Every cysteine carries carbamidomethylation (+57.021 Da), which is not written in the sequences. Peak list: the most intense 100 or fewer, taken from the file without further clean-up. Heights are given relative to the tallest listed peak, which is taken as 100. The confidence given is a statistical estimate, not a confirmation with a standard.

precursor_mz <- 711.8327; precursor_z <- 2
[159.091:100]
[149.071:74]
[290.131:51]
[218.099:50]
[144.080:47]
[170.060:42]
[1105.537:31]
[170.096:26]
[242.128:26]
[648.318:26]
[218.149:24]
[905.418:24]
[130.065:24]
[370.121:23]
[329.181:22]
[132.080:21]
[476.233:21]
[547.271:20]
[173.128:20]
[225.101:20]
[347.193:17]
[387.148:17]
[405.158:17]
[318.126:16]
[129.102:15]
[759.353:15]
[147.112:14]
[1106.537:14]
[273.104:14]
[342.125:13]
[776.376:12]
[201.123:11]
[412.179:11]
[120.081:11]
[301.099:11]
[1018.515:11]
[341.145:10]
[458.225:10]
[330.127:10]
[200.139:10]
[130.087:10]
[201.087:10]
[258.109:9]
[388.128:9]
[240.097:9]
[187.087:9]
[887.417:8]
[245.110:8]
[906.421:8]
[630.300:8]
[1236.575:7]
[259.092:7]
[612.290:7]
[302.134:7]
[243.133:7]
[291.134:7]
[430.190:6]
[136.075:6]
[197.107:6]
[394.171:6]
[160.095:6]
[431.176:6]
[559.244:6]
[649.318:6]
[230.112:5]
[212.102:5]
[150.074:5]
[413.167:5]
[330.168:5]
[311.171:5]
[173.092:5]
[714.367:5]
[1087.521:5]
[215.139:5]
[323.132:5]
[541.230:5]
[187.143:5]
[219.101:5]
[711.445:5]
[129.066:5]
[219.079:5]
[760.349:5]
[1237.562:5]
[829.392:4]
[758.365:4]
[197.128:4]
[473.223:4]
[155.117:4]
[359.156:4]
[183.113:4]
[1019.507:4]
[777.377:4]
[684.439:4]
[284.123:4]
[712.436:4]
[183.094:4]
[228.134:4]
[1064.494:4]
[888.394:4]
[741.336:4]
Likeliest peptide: WMSIEQTAEEAK 99%
Modified residues: none
Calculated mass: 1421.6497 Da
Mass error: +0.8 ppm
Explained intensity: 52%
Backbone bonds with an ion: 11 of 11
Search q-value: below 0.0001
Observed mass: 1421.651 Da
Order not shown by the fragments: none
Fragment matches: y1-H2O+ at 129.102 | y1-NH3+ at 130.087 | y1+ at 147.112 | immonium W at 159.091 | immonium W M+1 at 160.095 | int. TA at 173.092 | y2-H2O+ at 200.139 | int. AE at 201.087 | y2-NH3+ at 201.123 | int. QT-H2O at 212.102 | int. IE-CO at 215.139 | y2+ at 218.149 | int. MS at 219.079 | int. QT at 230.112 | int. EQ-H2O at 240.097 | int. IE at 243.133 | int. EQ at 258.109 | int. EE at 259.092 | int. TAE-H2O at 284.123 | a2+ at 290.131 | a2+ M+1 at 291.134 | int. TAE at 302.134 | b2+ at 318.126 | y3-H2O+ at 329.181 | int. AEE at 330.127 | y3-NH3+ at 330.168 | int. EQT-H2O at 341.145 | y3+ at 347.193 | int. EQT at 359.156 | b3-H2O+ at 387.148 | b3+ at 405.158 | int. EQTA at 430.190 | int. TAEE at 431.176 | y4-H2O+ at 458.225 | y4+ at 476.233 | y5+ at 547.271 | y6+ at 648.318 | y6+ M+1 at 649.318 | y7-H2O+ at 758.365 | y7-NH3+ at 759.353 | y7+ at 776.376 | y7+ M+1 at 777.377 | y8-NH3+ at 888.394 | y8+ at 905.418 | y8+ M+1 at 906.421 | y10-H2O+ at 1087.521 | y10+ at 1105.537 | y10+ M+1 at 1106.537 | y11+ at 1236.575

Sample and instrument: Organisms in this study: Candida albicans and Proteus mirabilis HI4320. Sample details: strain: HI4320; medium: KBM cell culture medium; treatment: none (unconditioned medium); time: 5 h. Proteolysis was carried out with trypsin. Data acquired on Q Exactive HF.